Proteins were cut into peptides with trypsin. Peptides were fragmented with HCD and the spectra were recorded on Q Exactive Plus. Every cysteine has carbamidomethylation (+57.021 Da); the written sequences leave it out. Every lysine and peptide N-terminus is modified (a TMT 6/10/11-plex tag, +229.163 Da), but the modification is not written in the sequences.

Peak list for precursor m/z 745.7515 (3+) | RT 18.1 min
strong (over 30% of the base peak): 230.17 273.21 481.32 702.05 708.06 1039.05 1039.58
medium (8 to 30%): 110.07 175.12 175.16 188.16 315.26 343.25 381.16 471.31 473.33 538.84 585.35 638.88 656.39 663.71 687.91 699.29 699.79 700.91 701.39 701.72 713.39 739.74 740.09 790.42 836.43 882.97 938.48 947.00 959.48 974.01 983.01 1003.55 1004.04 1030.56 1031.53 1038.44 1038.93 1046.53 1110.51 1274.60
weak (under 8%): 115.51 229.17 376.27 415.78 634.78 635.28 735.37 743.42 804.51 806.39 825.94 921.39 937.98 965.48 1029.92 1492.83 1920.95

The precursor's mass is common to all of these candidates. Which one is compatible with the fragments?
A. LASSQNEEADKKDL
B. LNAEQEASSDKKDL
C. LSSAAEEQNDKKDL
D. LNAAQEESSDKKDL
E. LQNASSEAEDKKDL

E; LQNASSEAEDKKDL.

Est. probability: 99%
Identified fragments:
y4^2 481.32
y5^2 538.84
y7^2 638.88
y9 1492.83
y10^2 790.42
y11^2 825.94
y12^2 882.97
y13^2 947.00
b1 343.25
b2 471.31
b3 585.35
b4 656.39
b5 743.42
b7 959.48
b10 1274.60
y13-H2O^2 937.98
y13-NH3^2 938.48
a1 315.26
precursor-H2O^3 739.74
precursor-NH3^3 740.09
tag ion 230.17